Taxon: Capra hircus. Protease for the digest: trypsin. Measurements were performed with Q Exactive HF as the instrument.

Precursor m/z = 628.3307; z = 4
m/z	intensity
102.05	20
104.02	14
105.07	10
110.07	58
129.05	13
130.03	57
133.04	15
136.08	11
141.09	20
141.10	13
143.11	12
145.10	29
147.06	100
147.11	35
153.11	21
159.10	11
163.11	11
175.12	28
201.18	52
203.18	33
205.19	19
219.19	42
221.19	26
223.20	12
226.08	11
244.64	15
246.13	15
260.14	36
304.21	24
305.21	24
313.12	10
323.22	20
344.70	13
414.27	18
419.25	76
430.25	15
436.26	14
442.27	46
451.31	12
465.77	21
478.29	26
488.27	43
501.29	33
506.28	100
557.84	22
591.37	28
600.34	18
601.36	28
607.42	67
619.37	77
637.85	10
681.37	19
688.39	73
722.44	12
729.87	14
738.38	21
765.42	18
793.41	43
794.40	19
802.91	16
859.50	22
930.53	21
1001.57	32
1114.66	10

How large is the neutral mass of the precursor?
2509.294 Da, from (m/z − 1.00728) × 4.

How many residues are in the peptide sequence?
The peptide is 16 residues long.

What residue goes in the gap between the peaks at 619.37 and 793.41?
The difference is 174.04, which corresponds to cysteine (C) with propionamide, residue mass 174.05.

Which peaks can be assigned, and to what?
y1 +R = 175.12, y2 +K(+304.21) = 607.42, y2++ = 304.21, y3 +D = 722.44, y4 +H = 859.50, y4++ = 430.25, y5 +A = 930.53, y5++ = 465.77, y6 +A = 1001.57, y6++ = 501.29, y7 +I = 1114.66, y7++ = 557.84, y8++ +C(+57.02) = 637.85, y9++ +S = 681.37, y10++ +N = 738.38, y11++ +E = 802.91, b1 +(+304.21)-N = 419.25, b2 +S = 506.28, b3 +L = 619.37, b4 +C(+71.04) = 793.41, y10-NH3++ = 729.87, y11-NH3++ = 794.40, b2-H2O = 488.27, b3-H2O = 601.36, a2 = 478.29, a3 = 591.37, a4 = 765.42, Imm-E = 102.05, Imm-H = 110.07, Imm-C(cam) = 133.04, intact tag = 305.21

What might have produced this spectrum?
(+304.21)-NSLC(+71.04)IENSC(+57.02)IAAHDK(+304.21)R
ID confidence: 90%